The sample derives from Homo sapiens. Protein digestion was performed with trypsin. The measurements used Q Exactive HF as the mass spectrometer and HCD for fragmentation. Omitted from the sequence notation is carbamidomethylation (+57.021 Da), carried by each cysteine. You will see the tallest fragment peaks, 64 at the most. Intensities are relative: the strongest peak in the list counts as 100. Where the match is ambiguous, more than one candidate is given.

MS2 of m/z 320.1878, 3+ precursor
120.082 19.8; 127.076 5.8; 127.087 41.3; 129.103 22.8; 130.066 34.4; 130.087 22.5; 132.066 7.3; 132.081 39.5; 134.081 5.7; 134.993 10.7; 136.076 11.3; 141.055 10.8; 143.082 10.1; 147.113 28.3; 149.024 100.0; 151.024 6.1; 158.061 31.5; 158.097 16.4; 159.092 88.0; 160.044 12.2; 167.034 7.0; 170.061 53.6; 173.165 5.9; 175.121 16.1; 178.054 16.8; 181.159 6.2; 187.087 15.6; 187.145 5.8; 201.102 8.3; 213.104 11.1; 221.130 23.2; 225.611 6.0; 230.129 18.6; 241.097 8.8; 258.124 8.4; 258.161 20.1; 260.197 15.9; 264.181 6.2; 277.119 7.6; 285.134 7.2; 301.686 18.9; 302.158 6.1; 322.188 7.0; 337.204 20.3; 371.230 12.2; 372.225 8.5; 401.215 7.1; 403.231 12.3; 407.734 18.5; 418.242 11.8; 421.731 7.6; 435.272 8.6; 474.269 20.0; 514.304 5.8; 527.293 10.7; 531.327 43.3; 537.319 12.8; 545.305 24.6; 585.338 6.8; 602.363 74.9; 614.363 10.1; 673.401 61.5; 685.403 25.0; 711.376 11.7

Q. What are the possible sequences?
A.
1) VWAAIRDK (confidence 99%)

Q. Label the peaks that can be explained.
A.
147.11	y1 +K
418.24	y3 +RD
531.33	y4 +I
602.36	y5 +A
301.69	y5^2+
673.40	y6 +A
337.20	y6^2+
129.10	y1-18
130.09	y1-17
401.22	y3-17
514.30	y4-17
585.34	y5-17
421.73	y7-17^2+
258.16	a2
159.09	imm. W

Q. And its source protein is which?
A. Glucosidase 2 subunit beta (PRKCSH, P14314), residues 272 to 279.